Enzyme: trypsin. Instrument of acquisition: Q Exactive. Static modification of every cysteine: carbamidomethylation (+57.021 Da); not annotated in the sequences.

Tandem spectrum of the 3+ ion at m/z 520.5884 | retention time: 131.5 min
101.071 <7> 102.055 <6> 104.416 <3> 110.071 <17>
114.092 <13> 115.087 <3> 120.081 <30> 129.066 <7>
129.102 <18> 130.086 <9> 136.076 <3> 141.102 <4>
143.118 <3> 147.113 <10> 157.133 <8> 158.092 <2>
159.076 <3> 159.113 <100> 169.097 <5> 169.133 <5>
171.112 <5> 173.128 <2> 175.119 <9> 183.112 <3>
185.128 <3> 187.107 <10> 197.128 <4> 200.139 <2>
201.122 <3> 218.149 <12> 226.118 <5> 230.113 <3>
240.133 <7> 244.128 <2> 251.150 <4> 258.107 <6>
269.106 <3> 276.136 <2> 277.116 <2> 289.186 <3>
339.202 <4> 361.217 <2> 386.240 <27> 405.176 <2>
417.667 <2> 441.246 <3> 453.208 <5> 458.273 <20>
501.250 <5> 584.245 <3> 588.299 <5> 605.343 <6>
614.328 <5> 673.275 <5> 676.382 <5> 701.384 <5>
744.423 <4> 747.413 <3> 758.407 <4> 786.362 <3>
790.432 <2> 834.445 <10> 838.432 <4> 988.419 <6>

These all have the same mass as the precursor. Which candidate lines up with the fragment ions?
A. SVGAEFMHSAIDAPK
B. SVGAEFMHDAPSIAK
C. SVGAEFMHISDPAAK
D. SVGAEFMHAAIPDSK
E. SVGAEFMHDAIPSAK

The answer is SVGAEFMHISDPAAK, option C. Match counts for b and y ions: 5 for A, 6 for B, 9 for C, 5 for D and 6 for E.

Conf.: 0.99
Peak annotations:
101.071  int GA-CO
102.055  Imm-E
110.071  Imm-H
120.081  Imm-F
129.066  int GA
129.102  y1-H2O
130.086  y1-NH3
147.113  y1
159.113  a2
169.097  b2-H2O
187.107  b2
200.139  y2-H2O
201.122  y2-NH3
218.149  y2
226.118  b3-H2O
240.133  int PAA
244.128  b3
251.150  int HI
258.107  int GAE
269.106  int MH
277.116  int EF
289.186  y3
386.240  y4
405.176  int GAEF
453.208  int HISD
588.299  y6
701.384  y7
838.432  y8